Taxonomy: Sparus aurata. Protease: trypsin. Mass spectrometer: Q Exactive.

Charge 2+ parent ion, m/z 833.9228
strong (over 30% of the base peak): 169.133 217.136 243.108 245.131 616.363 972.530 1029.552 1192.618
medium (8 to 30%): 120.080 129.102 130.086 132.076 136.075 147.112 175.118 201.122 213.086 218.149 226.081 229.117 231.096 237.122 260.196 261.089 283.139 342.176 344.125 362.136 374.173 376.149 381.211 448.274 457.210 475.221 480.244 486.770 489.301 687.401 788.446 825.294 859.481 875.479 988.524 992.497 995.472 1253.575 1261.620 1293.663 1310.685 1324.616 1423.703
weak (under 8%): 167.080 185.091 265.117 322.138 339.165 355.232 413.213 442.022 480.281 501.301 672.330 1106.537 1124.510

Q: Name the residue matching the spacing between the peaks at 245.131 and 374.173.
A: Gap of 129.042 observed, consistent with residue mass 129.043 for glutamate (E).

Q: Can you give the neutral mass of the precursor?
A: 1665.831 Da, i.e. (m/z − 1.00728) × 2.

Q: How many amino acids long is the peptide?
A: Residues: 16.

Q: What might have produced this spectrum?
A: LMETYGPSTAPASTLK (very strong, 99%)

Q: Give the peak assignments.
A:
mz,ion
129.102,y1-H2O
130.086,y1-NH3
136.075,imm(Y)
147.112,y1
167.080,int PS-H2O
185.091,int PS
213.086,int ET-H2O
217.136,a2
231.096,int ET
237.122,int TY-CO
245.131,b2
260.196,y2
261.089,int ME
265.117,int TY
322.138,int TYG
344.125,int MET-H2O
362.136,int MET
374.173,b3
448.274,y4
457.210,b4-H2O
475.221,b4
486.770,y10^2
501.301,y5-H2O
616.363,y6
687.401,y7
788.446,y8
875.479,y9
972.530,y10
1029.552,y11
1192.618,y12
1293.663,y13

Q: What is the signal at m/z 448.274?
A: That's y4 at m/z 448.274, in other words the last 4 residues (STLK), charge 1+.